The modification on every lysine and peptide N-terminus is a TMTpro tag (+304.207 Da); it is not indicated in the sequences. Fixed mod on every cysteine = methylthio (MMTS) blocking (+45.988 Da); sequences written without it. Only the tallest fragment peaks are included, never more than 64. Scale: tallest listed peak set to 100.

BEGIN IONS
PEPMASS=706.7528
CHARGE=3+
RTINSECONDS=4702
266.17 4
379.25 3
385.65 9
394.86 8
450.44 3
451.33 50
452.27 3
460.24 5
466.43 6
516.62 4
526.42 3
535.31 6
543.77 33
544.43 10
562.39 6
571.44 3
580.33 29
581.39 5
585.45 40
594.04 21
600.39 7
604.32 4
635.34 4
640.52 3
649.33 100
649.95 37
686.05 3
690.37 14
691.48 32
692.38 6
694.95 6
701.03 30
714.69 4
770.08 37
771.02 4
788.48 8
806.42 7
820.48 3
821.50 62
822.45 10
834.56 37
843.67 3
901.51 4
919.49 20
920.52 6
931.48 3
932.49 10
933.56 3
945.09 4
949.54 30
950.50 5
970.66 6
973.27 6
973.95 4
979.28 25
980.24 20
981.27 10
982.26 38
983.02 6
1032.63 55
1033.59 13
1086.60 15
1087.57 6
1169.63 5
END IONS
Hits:
1) GELTTLIHQLQEK (prob. 0.99)
Molecular formula: C82[13C]14H162N20[15N]4O28
Monoisotopic mass: 2117.2341 Da
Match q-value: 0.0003
Source protein: Kinectin (KTN1, Q86UP2)
Residues: 325-337
Residues the ladder does not order: G1-L3, L10-Q11
Interpreted peaks: 451.33 -> y1+ | 452.27 -> y1+ 13C | 460.24 -> b6++ | 543.77 -> y6++ | 562.39 -> y2-H2O+ | 580.33 -> y2+ | 581.39 -> y2+ 13C | 585.45 -> b8++ | 600.39 -> y7++ | 604.32 -> b3+ | 649.33 -> b9++ | 690.37 -> y3-H2O+ | 701.03 -> precursor-H2O+++ | 770.08 -> b11++ | 788.48 -> b5-H2O+ | 806.42 -> b5+ | 821.50 -> y4+ | 822.45 -> y4+ 13C | 834.56 -> b12++ | 901.51 -> b6-H2O+ | 919.49 -> b6+ | 920.52 -> b6+ 13C | 931.48 -> y5-H2O+ | 932.49 -> y5-NH3+ | 933.56 -> y5-NH3+ 13C | 949.54 -> y5+ | 950.50 -> y5+ 13C | 1032.63 -> b7+ | 1033.59 -> b7+ 13C | 1086.60 -> y6+ | 1087.57 -> y6+ 13C | 1169.63 -> b8+

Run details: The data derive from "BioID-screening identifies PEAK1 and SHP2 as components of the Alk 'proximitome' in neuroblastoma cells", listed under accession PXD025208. The biological material was derived from Homo sapiens. Sample details: strain: neuroblastoma cell line expressing inducible ALK-BirA*; material: cells; extract: streptavidin pull-down of biotinylated proteins. Proteolysis was carried out with trypsin. Spectra were acquired by CID fragmentation; the instrument was Orbitrap Fusion Lumos. Low-resolution MS/MS; allow 0.5 m/z on fragment masses.